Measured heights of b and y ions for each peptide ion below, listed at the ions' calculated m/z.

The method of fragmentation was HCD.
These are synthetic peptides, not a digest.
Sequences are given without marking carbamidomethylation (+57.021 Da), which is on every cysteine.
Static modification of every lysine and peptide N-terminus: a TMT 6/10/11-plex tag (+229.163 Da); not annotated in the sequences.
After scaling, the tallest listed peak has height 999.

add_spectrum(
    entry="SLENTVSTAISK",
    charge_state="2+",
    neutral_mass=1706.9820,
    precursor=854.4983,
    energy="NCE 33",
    ions=[(317.202,529,"b1"),(376.276,549,"y1"),(430.286,390,"b2"),(463.308,999,"y2"),(559.329,649,"b3"),(576.392,400,"y3"),(647.429,330,"y4"),(673.372,370,"b4"),(748.477,270,"y5"),(774.419,569,"b5"),(835.509,799,"y6"),(873.488,470,"b6"),(934.577,280,"y7"),(960.520,190,"b7"),(1035.625,160,"y8"),(1061.568,140,"b8"),(1132.605,260,"b9"),(1149.668,230,"y9"),(1245.689,190,"b10"),(1278.710,120,"y10"),(1332.721,70,"b11"),(1391.794,80,"y11")]
)

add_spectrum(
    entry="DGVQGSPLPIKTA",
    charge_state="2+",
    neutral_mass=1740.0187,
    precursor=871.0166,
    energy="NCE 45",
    ions=[(345.197,999,"b1"),(402.219,180,"b2"),(501.287,160,"b3"),(548.361,190,"y3"),(629.346,110,"b4"),(661.445,40,"y4"),(686.367,120,"b5"),(758.497,290,"y5"),(773.399,150,"b6"),(870.452,30,"b7"),(871.581,10,"y6"),(968.634,40,"y7"),(983.536,50,"b8"),(1396.836,10,"y12")]
)

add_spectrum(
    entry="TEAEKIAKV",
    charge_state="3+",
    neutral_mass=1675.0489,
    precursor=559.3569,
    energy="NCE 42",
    ions=[(331.218,390,"b1"),(460.260,739,"b2"),(475.344,420,"y2"),(508.865,280,"y5(2+)"),(509.303,490,"b5(2+)"),(531.298,280,"b3"),(546.381,999,"y3"),(565.845,350,"b6(2+)"),(573.387,140,"y6(2+)"),(601.363,390,"b7(2+)"),(608.905,470,"y7(2+)"),(659.465,470,"y4"),(660.340,440,"b4"),(673.426,390,"y8(2+)"),(1017.598,70,"b5")]
)